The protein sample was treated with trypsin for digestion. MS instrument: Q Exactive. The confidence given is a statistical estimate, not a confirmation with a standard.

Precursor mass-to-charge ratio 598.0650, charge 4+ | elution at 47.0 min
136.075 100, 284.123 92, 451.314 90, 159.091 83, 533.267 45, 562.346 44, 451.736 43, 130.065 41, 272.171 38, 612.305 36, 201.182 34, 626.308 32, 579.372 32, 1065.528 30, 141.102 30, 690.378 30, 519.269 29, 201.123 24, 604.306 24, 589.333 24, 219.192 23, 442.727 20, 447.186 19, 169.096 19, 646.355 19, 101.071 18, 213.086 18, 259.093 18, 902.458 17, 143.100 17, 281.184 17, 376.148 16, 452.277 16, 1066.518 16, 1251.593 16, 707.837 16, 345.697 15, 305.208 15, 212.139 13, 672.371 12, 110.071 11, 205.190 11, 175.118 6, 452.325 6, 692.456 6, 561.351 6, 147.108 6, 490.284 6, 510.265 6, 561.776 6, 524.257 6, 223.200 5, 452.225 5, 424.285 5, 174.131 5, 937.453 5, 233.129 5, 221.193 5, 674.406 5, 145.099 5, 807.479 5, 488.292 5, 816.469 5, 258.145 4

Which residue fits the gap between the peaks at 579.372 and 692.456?
It works out to 113.084, which fits leucine or isoleucine (L/I) (residue mass 113.084).

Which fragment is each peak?
| m/z | ion |
|---|---|
| 101.07 | immonium Q |
| 110.07 | immonium H |
| 136.08 | immonium Y |
| 141.10 | internal PA-CO |
| 159.09 | immonium W |
| 169.10 | internal PA |
| 213.09 | internal PD |
| 284.12 | internal PAD |
| 305.21 | intact tag |
| 345.70 | b3++ |
| 376.15 | internal PDY |
| 424.29 | a1 |
| 442.73 | b5-H2O++ |
| 447.19 | internal YPAD |
| 451.31 | y1 |
| 451.74 | b5++ |
| 452.28 | b1 |
| 488.29 | y6++ |
| 524.26 | b6-H2O++ |
| 533.27 | b6++ |
| 561.35 | a2 |
| 562.35 | y2-NH3 |
| 579.37 | y2 |
| 589.33 | b2 |
| 626.31 | b7++ |
| 672.37 | b3-H2O |
| 690.38 | b3 |
| 692.46 | y3 |
| 707.84 | b8++ |
| 807.48 | y4 |
| 902.46 | b5 |
| 1065.53 | b6 |
| 1251.59 | b7 |

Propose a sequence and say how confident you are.
[+304.2054]-FHTPDYWYPADLQK[+304.2054], probability 99%

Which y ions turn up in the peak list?
y1, y2, y3, y4 and y6.